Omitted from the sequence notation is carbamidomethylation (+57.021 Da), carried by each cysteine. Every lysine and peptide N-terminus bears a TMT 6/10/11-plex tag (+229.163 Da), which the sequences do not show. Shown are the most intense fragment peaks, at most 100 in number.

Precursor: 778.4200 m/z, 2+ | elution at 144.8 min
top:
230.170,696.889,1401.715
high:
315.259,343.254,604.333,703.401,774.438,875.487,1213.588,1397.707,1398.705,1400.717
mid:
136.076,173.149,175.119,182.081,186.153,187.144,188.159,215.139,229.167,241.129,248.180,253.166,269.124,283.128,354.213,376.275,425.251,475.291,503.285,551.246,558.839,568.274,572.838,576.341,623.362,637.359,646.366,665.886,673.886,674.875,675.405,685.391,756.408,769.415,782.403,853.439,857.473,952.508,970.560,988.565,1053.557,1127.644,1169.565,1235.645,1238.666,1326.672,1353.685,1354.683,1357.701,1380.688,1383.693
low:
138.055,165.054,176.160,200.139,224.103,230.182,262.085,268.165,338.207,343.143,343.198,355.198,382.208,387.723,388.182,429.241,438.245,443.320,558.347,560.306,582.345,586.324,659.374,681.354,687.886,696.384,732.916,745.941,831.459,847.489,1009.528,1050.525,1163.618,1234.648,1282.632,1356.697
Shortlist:
1. LCTVATLRETY: 0.99
PTMs: only the fixed ones
Elemental formula: C65[13C]4H115N16[15N]O21S
Monoisotopic mass: 1554.8279 Da
Mass error: -1.6 ppm
Bonds covered: 10 of 10
Protein match: Albumin (ALB, P02768)
Residues: 98-108
Measured neutral mass: 1554.825 Da
Termini: one end was not made by the enzyme
Order not shown by the fragments: none
Labelled peaks:
230.170,tag ion
774.438,b5
1213.588,y10
703.401,b4
343.254,b1
315.259,a1
875.487,b6
604.333,b3
503.285,b2
857.473,b6-H2O
572.838,b8++
853.439,y7
1053.557,y9
551.246,y4-NH3
182.081,y1
1127.644,b8-NH3
952.508,y8
576.341,a3
136.076,immonium Y
568.274,y4
283.128,y2
637.359,b9++
782.403,y6
970.560,b7-H2O
187.144,int TL-CO
215.139,int TL
675.405,a4
988.565,b7
769.415,prec-H2O++
685.391,b4-H2O
475.291,a2
681.354,y5
586.324,b3-H2O
687.886,b10++
847.489,a6
262.085,int CT

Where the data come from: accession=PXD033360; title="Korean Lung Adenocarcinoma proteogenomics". The sample originates from Homo sapiens. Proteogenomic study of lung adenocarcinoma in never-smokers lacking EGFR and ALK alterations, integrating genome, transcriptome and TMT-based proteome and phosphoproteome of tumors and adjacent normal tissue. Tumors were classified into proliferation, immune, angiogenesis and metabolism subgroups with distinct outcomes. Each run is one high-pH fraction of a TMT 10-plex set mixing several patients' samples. Experimental condition: material: lung tissue; clinical group: never-smoker lung adenocarcinoma without EGFR or ALK alteration; extract: tryptic peptides, high-pH reversed-phase fraction, global proteome; fraction: 7. Protein digestion was performed with trypsin. Peptides were fragmented with HCD and the spectra were recorded on Q Exactive.